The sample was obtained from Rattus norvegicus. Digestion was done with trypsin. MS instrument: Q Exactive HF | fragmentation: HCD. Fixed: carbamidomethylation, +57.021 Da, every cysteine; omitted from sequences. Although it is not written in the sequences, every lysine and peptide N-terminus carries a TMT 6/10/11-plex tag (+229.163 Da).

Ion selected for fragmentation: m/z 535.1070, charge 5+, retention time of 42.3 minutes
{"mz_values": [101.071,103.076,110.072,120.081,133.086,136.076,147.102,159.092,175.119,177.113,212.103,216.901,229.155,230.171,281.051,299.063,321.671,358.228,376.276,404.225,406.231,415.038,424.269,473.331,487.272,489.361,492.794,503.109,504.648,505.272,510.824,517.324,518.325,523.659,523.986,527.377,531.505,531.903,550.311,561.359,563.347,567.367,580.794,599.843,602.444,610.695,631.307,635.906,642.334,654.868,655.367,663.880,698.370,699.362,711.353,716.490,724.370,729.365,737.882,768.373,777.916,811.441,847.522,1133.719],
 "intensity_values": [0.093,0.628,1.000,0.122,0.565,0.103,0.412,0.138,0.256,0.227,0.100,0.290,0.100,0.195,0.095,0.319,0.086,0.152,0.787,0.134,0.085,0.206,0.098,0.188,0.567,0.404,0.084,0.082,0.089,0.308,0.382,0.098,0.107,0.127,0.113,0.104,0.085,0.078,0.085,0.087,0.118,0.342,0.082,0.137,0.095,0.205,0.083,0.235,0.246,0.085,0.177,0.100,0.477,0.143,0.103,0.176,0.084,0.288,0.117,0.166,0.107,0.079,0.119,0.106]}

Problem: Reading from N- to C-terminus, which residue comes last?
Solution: Arginine, written R.

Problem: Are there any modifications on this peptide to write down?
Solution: None to report.

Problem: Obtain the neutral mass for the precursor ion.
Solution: Computed: 2670.499 Da. Method: (m/z − 1.00728) × 5.

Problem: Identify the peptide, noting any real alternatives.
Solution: VRPVPLELHIQGFNISHTQTR [99%]

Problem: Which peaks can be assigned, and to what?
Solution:
ion	m/z
imm(Q)	101.071
imm(H)	110.072
imm(F)	120.081
y1	175.119
intact tag	230.171
y5(2+)	321.671
y3	404.225
b9(3+)	424.269
b11(3+)	504.648
y4	505.272
b7(2+)	510.824
b12(3+)	523.659
precursor-H2O(5+)	531.505
b8(2+)	567.367
y10(2+)	580.794
b14(3+)	610.695
b9(2+)	635.906
y5	642.334
y6-H2O	711.353
y6	729.365
b8	1133.719

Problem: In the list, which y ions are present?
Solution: y1, y3, y4, y5, y6 and y10.

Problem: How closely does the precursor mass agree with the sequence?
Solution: Theory gives m/z 535.1057; the error is then +2.4 ppm.

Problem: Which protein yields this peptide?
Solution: U5 small nuclear ribonucleoprotein 200 kDa helicase (Snrnp200, F1LNJ2), residues 1521 to 1541.

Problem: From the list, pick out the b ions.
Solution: b7, b8, b9, b11, b12 and b14.